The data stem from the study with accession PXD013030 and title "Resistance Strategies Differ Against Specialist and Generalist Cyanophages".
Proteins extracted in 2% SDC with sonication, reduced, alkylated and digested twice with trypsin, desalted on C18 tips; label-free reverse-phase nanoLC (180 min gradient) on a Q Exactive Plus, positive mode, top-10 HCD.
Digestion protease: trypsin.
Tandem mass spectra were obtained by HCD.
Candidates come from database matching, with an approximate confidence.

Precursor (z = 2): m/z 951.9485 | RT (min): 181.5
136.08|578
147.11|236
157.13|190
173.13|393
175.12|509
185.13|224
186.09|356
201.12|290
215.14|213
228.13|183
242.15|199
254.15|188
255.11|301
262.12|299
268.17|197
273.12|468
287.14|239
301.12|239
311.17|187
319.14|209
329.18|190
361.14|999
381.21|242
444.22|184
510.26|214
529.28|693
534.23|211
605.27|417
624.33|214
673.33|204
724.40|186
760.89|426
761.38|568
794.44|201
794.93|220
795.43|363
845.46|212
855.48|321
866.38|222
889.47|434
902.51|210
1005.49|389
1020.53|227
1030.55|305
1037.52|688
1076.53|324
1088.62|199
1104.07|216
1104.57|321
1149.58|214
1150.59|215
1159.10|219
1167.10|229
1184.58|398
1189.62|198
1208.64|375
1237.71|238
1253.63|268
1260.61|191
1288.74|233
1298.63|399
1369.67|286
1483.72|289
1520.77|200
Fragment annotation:
ion	m/z
y9	1037.52
b3	273.12
b6	605.27
y11	1298.63
y10	1184.58
b2	186.09
b3-18	255.11
y13	1483.72
y12	1369.67
y3	381.21
y1	147.11
b8	866.38
y4	510.26
b5	534.23
y6	724.40
Top hit: [Carbamidomethyl]-AGSFNANFSPETLESFK [70%]